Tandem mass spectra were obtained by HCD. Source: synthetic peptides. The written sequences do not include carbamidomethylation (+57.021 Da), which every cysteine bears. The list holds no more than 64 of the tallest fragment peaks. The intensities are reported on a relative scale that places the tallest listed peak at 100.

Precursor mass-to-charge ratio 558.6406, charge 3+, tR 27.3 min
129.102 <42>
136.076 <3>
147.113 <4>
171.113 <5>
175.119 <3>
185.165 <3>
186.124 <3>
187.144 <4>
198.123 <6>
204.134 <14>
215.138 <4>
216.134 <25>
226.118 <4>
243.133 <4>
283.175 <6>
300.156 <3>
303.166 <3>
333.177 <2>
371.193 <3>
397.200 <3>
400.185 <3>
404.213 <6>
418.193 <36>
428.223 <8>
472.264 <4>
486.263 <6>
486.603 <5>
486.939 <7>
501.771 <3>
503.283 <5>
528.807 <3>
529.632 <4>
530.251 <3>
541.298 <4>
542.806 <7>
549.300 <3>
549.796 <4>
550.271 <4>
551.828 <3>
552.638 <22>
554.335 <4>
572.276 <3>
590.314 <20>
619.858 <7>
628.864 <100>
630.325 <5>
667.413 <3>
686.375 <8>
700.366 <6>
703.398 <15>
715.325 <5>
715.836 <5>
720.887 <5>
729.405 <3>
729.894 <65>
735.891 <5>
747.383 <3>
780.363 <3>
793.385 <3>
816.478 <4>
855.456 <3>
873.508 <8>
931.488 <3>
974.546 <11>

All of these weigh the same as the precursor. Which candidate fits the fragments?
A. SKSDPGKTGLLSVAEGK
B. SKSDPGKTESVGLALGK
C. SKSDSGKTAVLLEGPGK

Pick A, SKSDPGKTGLLSVAEGK. b and y ions matched: 21 for A, 14 for B and 9 for C.

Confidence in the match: high
Interpreted peaks: 129.102 -> y1-H2O | 147.113 -> y1 | 171.113 -> internal-GL | 186.124 -> y2-H2O | 198.123 -> b2-H2O | 204.134 -> y2 | 216.134 -> b2 | 283.175 -> internal-PGK | 300.156 -> internal-VAE | 303.166 -> b3 | 333.177 -> y3 | 400.185 -> b4-H2O | 404.213 -> y4 | 418.193 -> b4 | 486.263 -> b10²⁺ | 503.283 -> y5 | 529.632 -> y16³⁺ | 542.806 -> b11²⁺ | 551.828 -> y11²⁺ | 552.638 -> precursor-H2O³⁺ | 590.314 -> y6 | 619.858 -> y13-H2O²⁺ | 628.864 -> y13²⁺ | 686.375 -> y14²⁺ | 700.366 -> b7 | 703.398 -> y7 | 720.887 -> y15-H2O²⁺ | 729.894 -> y15²⁺ | 735.891 -> b15²⁺ | 816.478 -> y8 | 873.508 -> y9 | 974.546 -> y10